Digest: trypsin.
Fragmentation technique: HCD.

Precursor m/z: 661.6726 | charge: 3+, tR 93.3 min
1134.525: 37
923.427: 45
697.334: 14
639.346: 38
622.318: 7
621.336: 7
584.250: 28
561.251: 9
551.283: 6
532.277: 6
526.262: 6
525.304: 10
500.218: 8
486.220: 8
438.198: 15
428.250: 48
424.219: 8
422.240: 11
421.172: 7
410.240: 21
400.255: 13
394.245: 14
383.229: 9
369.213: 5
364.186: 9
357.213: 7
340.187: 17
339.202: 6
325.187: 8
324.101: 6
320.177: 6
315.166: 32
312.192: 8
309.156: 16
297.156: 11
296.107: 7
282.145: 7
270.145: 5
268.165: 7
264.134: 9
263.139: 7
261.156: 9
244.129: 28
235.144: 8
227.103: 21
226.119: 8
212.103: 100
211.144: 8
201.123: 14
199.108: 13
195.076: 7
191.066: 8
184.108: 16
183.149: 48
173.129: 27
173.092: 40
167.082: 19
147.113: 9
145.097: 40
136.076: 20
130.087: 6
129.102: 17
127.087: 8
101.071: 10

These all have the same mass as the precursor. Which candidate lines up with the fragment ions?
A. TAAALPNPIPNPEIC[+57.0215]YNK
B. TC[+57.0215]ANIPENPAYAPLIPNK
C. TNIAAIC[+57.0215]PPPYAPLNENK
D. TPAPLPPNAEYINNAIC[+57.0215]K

A; TAAALPNPIPNPEIC[+57.0215]YNK.

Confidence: very high, 99%
Marked peaks: 129.102 -> y1-H2O, 130.087 -> y1-NH3, 136.076 -> Imm-Y, 145.097 -> a2, 147.113 -> y1, 173.092 -> b2, 183.149 -> internal LP-CO, 184.108 -> internal PN-CO, 199.108 -> internal PE-CO, 211.144 -> internal LP, 212.103 -> internal PN, 226.119 -> b3-H2O, 227.103 -> internal PE, 244.129 -> b3, 261.156 -> y2, 296.107 -> internal C[+57.0215]Y-CO, 297.156 -> b4-H2O, 309.156 -> internal PNP, 315.166 -> b4, 324.101 -> internal C[+57.0215]Y, 325.187 -> internal LPN, 340.187 -> internal PEI, 400.255 -> a5, 410.240 -> b5-H2O, 422.240 -> internal LPNP, 424.219 -> y3, 428.250 -> b5, 438.198 -> internal PNPE, 500.218 -> internal PEIC[+57.0215], 525.304 -> b6, 551.283 -> internal PNPEI, 584.250 -> y4, 621.336 -> b7-H2O, 622.318 -> b7-NH3, 639.346 -> b7, 697.334 -> y5, 923.427 -> y7, 1134.525 -> y9